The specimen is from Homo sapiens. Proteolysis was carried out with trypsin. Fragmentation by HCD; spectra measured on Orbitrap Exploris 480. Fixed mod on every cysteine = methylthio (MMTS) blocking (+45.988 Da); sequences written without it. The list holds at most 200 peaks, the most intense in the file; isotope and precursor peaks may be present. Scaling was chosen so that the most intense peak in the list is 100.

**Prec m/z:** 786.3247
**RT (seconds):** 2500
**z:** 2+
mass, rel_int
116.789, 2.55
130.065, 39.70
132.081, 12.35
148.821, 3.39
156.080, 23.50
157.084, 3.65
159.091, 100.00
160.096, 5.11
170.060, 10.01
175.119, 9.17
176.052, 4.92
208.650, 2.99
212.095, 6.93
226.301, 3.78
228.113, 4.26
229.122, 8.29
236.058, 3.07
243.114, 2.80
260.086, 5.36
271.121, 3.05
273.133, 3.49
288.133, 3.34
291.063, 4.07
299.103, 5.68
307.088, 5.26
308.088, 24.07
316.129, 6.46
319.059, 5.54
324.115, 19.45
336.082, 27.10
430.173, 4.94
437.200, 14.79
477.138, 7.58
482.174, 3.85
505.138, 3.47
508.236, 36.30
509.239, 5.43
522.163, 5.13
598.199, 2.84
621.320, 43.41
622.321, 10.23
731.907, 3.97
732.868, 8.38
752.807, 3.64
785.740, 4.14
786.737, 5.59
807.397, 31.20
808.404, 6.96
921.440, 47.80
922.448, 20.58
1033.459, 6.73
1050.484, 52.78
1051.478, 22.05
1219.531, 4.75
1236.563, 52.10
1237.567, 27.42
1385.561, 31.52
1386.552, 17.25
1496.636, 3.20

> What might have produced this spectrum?
WCWENWLAICR
Est. probability: 0.99

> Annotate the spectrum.
159.091 (imm. W) | 160.096 (imm. W 13C) | 175.119 (y1) | 288.133 (internal-WE-CO) | 307.088 (y2-NH3) | 308.088 (a2) | 316.129 (internal-WE) | 324.115 (y2) | 336.082 (b2) | 430.173 (internal-WEN) | 437.200 (y3) | 508.236 (y4) | 509.239 (y4 13C) | 522.163 (b3) | 621.320 (y5) | 622.321 (y5 13C) | 807.397 (y6) | 808.404 (y6 13C) | 921.440 (y7) | 922.448 (y7 13C) | 1033.459 (y8-NH3) | 1050.484 (y8) | 1051.478 (y8 13C) | 1219.531 (y9-NH3) | 1236.563 (y9) | 1237.567 (y9 13C) | 1385.561 (y10)

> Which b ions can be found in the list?
b2 and b3.

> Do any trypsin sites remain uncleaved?
Zero missed sites.

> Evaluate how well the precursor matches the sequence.
The mass error is +0.4 ppm, as the calculated m/z is 786.3244.

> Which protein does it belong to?
LINE-1 retrotransposable element ORF2 protein (O00370), residues 935 to 945.